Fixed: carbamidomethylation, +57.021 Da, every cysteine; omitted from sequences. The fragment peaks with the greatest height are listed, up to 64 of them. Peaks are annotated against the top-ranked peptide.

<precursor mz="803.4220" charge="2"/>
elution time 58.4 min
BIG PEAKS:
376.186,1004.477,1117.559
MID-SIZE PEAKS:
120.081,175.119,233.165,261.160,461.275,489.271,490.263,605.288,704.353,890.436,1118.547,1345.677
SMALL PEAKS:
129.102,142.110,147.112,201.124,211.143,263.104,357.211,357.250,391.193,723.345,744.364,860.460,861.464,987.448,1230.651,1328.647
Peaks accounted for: 175.119 y1 | 391.193 y3 | 490.263 y4 | 605.288 y5 | 704.353 y6 | 890.436 y7 | 1004.477 y8 | 1117.559 y9 | 1230.651 y10 | 1345.677 y11 | 261.160 b2 | 376.186 b3 | 489.271 b4 | 987.448 y8-NH3 | 1328.647 y11-NH3 | 233.165 a2 | 461.275 a4 | 263.104 int FD | 120.081 immonium F
Proposed sequence: IFDIINWVDVSER, probable
Modified residues: none
Precursor error: +6.0 ppm
Intensity explained: 86%
Measured neutral mass: 1604.829 Da

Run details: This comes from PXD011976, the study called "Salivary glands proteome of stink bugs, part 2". Sample origin: Nezara viridula. The sample: material: salivary glands; sex and stage: mature female; extract: soluble protein extract, trypsin digest. The peptides come from proteins digested with trypsin. Acquisition was done on Q Exactive Plus.